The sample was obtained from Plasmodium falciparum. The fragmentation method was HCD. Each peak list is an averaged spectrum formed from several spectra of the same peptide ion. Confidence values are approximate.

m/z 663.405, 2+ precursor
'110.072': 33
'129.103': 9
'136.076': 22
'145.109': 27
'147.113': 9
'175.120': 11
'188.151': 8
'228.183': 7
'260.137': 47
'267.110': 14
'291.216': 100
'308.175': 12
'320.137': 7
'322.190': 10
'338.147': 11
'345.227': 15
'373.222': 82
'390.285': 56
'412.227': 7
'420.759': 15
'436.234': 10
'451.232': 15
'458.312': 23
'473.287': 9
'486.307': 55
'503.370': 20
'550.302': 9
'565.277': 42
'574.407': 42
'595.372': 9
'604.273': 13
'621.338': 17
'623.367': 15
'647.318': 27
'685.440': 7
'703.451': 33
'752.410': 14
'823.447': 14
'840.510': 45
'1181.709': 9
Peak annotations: 291.216 y1 | 390.285 y2 | 503.370 y3 | 574.407 y4 | 703.451 y5 | 840.510 y6 | 420.759 y6^2+ | 260.137 b1 | 373.222 b2 | 486.307 b3 | 623.367 b4 | 752.410 b5 | 823.447 b6 | 412.227 b6^2+ | 685.440 y5-H2O | 345.227 a2 | 458.312 a3 | 595.372 a4 | 267.110 int(HE) | 320.137 int(HEA-H2O) | 338.147 int(HEA) | 451.232 int(IHEA) | 110.072 H immonium | 145.109 whole tag
Possible identities:
  [iTRAQ4plex]-DLIHEAIVK[iTRAQ4plex]: very high, 99%
Mods: an iTRAQ 4-plex tag on the N-terminus and an iTRAQ 4-plex tag on K9
Molecular formula: C55[13C]6H104N14[15N]2O16
Calculated mass: 1324.7958 Da
Matched intensity: 76%
Cleavages seen: 8 of 8
Protein match: Adenosine deaminase (ADA, Q8IJA9)
Organism: Plasmodium falciparum
Residues whose order the peaks leave open: none